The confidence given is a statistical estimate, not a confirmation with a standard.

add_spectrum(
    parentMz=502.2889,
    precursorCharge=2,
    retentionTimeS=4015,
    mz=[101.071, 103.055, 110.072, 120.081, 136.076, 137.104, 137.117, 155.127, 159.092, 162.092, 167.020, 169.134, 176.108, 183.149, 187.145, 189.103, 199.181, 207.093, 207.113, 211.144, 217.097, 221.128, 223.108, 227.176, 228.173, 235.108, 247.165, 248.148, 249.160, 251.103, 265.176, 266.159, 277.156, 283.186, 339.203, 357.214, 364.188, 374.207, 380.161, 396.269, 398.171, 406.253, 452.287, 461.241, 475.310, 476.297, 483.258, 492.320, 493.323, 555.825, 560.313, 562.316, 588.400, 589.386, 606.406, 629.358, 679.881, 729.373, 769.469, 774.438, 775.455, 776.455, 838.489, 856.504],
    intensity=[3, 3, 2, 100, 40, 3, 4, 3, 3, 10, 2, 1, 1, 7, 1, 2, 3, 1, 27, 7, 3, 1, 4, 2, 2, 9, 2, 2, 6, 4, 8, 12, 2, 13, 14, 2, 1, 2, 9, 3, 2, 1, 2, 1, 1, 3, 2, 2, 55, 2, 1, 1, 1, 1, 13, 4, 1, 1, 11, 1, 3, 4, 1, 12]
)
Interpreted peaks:
* 155.127 = y1
* 283.186 = y2
* 396.269 = y3
* 493.323 = y4
* 247.165 = y4++
* 606.406 = y5
* 769.469 = y6
* 856.504 = y7
* 235.108 = b2
* 398.171 = b3
* 137.117 = y1-H2O
* 265.176 = y2-H2O
* 266.159 = y2-NH3
* 475.310 = y4-H2O
* 476.297 = y4-NH3
* 589.386 = y5-NH3
* 838.489 = y7-H2O
* 217.097 = b2-H2O
* 380.161 = b3-H2O
* 207.113 = a2
* 183.149 = LP-CO internal
* 211.144 = LP internal
* 223.108 = SY-CO internal
* 249.160 = YL-CO internal
* 251.103 = SY internal
* 277.156 = YL internal
* 339.203 = PIQ internal
* 364.188 = SYL internal
* 374.207 = YLP internal
* 452.287 = LPIQ internal
* 461.241 = SYLP internal
* 101.071 = imm(Q)
* 120.081 = imm(F)
* 136.076 = imm(Y)
Proposed peptide: FSYLPIQK(+8.01)
Confidence in the match: confident
Next best: nothing close
Calculated mass: 1002.5630 Da
Matched intensity: 85%
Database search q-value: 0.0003
Protein's organism: Homo sapiens
Neutral mass: 1002.563 Da

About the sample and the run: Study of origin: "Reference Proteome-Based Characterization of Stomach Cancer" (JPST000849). The sample under study is from Homo sapiens. Conditions of this sample: strain: SNU-1; material: cells; health: stomach cancer; fraction: fraction 7. Cleavage enzyme: trypsin. Fragmentation: HCD; instrument: Q Exactive.